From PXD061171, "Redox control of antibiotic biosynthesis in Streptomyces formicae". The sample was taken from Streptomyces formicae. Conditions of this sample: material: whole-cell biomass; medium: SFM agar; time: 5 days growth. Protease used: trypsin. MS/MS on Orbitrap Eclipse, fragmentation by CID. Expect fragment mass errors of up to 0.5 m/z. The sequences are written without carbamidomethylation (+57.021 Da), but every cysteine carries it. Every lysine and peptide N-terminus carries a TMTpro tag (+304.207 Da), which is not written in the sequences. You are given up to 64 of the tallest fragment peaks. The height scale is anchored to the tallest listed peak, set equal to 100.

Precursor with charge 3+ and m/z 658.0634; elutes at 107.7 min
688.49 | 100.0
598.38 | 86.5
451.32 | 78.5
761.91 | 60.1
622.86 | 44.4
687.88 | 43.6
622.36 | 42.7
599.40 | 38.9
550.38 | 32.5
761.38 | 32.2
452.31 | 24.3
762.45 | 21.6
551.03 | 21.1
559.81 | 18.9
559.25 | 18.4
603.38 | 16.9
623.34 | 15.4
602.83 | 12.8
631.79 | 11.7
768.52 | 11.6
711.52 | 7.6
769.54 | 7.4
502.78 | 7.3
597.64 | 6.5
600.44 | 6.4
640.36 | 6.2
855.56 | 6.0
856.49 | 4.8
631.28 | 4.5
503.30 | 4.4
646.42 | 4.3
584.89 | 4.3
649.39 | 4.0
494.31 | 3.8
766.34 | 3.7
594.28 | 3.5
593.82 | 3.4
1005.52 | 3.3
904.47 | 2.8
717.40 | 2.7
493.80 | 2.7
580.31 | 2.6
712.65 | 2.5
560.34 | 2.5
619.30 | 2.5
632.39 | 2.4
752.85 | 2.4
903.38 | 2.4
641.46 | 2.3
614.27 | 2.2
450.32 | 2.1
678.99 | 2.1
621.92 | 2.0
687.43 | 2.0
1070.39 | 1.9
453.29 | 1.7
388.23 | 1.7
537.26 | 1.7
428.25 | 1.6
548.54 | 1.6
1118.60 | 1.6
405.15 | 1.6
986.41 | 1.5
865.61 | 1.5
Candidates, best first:
1. VLAEWTLSGLFK	99%
Chemical formula: C82[13C]14H152N16[15N]4O23
Share of listed intensity explained: 56%
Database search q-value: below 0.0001
Order not fixed by the main ion series: V1-E4, W5-T6
Annotated peaks:
451.32	y1 +K
598.38	y2 +F
711.52	y3 +L
768.52	y4 +G
855.56	y5 +S
717.40	b4
502.78	b6^2+ +WT
559.81	b7^2+ +L
602.83	b8^2+ +S
631.79	b9^2+ +G
687.88	b10^2+ +L
761.91	b11^2+ +F
550.38	b7-H2O^2+
622.36	b9-H2O^2+
452.31	y1 isotope
599.40	y2 isotope
712.65	y3 isotope
769.54	y4 isotope